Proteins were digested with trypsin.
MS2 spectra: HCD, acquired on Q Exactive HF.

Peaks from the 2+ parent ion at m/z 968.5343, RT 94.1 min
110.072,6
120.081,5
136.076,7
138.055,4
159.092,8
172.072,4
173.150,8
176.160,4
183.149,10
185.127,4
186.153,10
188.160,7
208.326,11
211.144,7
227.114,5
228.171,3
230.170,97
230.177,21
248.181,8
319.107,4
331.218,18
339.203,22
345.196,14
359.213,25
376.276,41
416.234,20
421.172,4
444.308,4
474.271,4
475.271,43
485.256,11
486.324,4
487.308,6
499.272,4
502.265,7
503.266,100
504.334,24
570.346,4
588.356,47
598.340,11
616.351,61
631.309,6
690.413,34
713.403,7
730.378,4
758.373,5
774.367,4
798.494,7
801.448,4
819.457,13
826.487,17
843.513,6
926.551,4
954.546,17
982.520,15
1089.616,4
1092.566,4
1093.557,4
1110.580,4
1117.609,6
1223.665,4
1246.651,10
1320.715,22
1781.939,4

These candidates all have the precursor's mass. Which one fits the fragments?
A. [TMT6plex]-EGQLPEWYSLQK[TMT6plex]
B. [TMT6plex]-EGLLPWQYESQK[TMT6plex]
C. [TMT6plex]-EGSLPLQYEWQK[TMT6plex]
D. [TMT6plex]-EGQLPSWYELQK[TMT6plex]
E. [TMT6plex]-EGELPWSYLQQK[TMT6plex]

C.

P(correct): 0.99
Fragment annotation: 376.276 = y1; 504.334 = y2; 690.413 = y3; 819.457 = y4; 982.520 = y5; 1110.580 = y6; 1223.665 = y7; 1320.715 = y8; 359.213 = b1; 416.234 = b2; 503.266 = b3; 616.351 = b4; 713.403 = b5; 826.487 = b6; 954.546 = b7; 1117.609 = b8; 1246.651 = b9; 486.324 = y2-H2O; 487.308 = y2-NH3; 801.448 = y4-H2O; 1092.566 = y6-H2O; 1093.557 = y6-NH3; 485.256 = b3-H2O; 598.340 = b4-H2O; 331.218 = a1; 475.271 = a3; 588.356 = a4; 798.494 = a6; 926.551 = a7; 1089.616 = a8; 183.149 = int. LP-CO; 211.144 = int. LP; 339.203 = int. PLQ; 421.172 = int. QYE; 502.265 = int. PLQY; 631.309 = int. PLQYE; 136.076 = Y immonium; 159.092 = W immonium; 230.170 = whole tag